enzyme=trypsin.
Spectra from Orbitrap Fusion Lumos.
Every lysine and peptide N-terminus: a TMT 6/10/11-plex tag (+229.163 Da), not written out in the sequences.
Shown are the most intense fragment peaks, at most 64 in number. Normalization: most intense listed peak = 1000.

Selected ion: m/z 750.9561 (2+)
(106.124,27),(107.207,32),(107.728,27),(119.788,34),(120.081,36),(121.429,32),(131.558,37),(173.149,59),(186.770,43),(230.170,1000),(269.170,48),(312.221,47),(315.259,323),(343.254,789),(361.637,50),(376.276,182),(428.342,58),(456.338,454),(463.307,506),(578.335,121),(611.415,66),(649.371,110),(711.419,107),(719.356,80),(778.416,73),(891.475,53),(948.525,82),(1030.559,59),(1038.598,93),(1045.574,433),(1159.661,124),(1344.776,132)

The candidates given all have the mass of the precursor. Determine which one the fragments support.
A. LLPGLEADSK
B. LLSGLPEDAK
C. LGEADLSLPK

The answer is A.

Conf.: 99%
Labelled peaks:
intact tag	230.170
b1	343.254
y2	463.307
b2	456.338
y8	1045.574
a1	315.259
y1	376.276
y3	578.335
y4	649.371
b8	1038.598
y7	948.525
y5	778.416
a2	428.342